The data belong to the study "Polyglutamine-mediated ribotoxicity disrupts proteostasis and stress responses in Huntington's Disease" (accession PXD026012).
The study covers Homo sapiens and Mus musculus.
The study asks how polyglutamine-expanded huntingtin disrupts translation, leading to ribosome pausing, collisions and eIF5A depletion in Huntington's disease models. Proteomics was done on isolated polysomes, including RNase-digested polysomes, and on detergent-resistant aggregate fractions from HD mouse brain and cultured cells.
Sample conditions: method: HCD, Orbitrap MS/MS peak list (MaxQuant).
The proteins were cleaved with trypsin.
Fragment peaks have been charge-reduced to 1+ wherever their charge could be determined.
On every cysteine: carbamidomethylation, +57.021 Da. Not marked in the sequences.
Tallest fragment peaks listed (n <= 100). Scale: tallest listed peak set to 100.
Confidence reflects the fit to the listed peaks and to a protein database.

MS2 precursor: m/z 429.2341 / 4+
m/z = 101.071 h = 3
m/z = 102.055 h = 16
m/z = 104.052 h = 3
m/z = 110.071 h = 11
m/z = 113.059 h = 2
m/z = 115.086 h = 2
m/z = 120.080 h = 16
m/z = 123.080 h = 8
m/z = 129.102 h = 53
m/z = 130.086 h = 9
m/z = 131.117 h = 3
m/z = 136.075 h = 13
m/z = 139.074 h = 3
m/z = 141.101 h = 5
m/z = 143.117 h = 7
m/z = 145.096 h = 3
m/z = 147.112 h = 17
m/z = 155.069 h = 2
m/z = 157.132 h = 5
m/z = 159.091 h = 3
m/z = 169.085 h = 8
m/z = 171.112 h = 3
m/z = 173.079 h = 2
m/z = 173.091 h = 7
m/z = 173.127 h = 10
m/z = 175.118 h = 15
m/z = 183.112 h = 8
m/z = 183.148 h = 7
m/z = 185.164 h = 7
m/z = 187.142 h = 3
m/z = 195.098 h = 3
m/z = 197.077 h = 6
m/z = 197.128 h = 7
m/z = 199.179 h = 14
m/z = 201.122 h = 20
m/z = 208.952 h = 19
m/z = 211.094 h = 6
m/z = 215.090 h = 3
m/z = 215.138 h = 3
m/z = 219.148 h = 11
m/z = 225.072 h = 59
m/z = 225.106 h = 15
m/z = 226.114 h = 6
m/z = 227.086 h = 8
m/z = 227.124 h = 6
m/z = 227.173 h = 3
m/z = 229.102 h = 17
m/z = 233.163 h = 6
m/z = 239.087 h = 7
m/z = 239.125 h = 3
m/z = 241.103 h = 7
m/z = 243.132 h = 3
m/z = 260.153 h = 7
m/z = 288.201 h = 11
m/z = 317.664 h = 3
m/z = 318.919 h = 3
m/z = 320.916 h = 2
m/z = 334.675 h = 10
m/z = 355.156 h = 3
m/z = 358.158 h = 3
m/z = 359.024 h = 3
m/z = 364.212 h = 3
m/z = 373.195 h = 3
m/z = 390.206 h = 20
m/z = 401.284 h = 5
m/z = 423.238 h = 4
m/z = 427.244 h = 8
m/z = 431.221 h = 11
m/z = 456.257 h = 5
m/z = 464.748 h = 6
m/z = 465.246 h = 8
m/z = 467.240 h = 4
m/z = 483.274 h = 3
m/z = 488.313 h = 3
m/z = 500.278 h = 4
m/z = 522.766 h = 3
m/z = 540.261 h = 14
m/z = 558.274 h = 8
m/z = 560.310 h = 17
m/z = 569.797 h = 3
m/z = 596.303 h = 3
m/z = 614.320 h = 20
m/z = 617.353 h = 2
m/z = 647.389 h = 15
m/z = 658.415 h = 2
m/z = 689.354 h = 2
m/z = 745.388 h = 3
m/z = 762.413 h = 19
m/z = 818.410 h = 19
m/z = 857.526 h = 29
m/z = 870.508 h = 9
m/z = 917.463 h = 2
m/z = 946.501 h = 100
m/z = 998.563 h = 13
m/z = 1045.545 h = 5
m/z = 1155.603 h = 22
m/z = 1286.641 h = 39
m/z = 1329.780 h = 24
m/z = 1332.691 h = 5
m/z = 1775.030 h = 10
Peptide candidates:
#1 IEDVTPIPSDSTRRK [very high]
PTMs: none
Molecular formula: C72H124N22O26
Monoisotopic mass: 1712.9057 Da
Precursor error: +0.9 ppm
Explained intensity: 27%
Bond coverage: 7 of 14
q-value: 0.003
Neutral mass: 1712.907 Da
Order not fixed by the main ion series: I1-E2, V4-T5, P6-I7, P8-S9, S11-R14
Annotated peaks:
102.06  imm. E
129.10  y1-H2O
130.09  y1-NH3
147.11  y1
215.14  a2
243.13  b2
358.16  b3
373.20  y6-NH3++
464.75  y8-H2O++
540.26  b5-H2O
558.27  b5
647.39  y5
745.39  y6-NH3
762.41  y6
946.50  y8